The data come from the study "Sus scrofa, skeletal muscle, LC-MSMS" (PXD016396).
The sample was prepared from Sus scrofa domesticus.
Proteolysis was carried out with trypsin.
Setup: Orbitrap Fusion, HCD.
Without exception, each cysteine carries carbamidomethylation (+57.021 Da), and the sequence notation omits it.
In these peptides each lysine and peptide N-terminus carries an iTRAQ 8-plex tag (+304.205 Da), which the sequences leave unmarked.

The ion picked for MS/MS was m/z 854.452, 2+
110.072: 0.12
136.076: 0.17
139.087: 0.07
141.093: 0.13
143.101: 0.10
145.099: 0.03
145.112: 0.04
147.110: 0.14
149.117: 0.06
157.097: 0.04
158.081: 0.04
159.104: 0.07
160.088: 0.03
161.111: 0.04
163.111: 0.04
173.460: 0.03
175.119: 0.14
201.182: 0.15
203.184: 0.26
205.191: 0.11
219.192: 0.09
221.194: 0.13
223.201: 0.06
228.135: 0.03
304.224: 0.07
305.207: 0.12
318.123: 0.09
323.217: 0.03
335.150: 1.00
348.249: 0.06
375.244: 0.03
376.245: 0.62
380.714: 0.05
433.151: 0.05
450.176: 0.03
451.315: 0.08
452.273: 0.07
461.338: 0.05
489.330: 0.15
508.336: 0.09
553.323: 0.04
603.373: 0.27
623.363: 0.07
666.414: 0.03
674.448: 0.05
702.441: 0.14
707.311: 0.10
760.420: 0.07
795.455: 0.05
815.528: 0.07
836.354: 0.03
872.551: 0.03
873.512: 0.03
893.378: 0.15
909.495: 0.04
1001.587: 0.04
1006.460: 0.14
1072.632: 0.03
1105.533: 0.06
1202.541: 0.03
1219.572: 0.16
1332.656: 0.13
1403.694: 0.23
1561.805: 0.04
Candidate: AINVLGEASVDCR, very high
Theoretical neutral mass: 1706.8928 Da | Intensity explained: 54% | Cleavages seen: 11 of 12 | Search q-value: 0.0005 | Neutral mass: 1706.889 Da | Order not fixed by the main ion series: S9-V10
Interpreted peaks:
175.12: y1+
228.14: int(IN)
318.12: y2-NH3+
335.15: y2+
348.25: a1+
376.25: b1+
433.15: y3-NH3+
450.18: y3+
461.34: a2+
489.33: b2+
603.37: b3+
674.45: a4+
702.44: b4+
707.31: y6+
815.53: b5+
836.35: y7+
872.55: b6+
893.38: y8+
1001.59: b7+
1006.46: y9+
1072.63: b8+
1105.53: y10+
1202.54: y11-NH3+
1219.57: y11+
1332.66: y12+